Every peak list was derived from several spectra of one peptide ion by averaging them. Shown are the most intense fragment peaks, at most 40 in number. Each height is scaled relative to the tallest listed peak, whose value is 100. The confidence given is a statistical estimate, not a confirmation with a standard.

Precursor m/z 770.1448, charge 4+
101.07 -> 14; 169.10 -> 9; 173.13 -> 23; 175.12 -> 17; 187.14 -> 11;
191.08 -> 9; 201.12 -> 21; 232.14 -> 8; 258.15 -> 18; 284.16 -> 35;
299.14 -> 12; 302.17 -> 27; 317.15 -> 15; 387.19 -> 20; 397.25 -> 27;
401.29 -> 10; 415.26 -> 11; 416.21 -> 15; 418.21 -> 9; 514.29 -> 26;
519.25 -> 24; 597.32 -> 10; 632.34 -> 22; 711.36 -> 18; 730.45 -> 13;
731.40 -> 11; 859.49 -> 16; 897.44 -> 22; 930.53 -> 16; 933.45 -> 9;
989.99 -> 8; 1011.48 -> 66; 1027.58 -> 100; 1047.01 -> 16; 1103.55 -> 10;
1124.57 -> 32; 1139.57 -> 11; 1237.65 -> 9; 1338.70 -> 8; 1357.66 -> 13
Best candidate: SGIEIVTTALNLEEHIHDC[+57.0215]TLVITGEGR 90%
Backbone bonds with an ion: 12 of 27
Organism: Escherichia coli
Residues whose order the peaks leave open: S1-I3, I5-A9, E13-I16, H17-V22, G25-E26
Fragment matches: 175.12 y1, 232.14 y2, 258.15 b3, 284.16 internal-VTT-18, 302.17 internal-VTT, 387.19 b4, 415.26 internal-IVTT, 418.21 y4, 519.25 y5, 632.34 y6, 933.45 y16^2+, 989.99 y17^2+, 1047.01 y18^2+, 1103.55 y19^2+, 1357.66 y12

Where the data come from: Sample organism: Escherichia coli. Note that fragmentation was by HCD.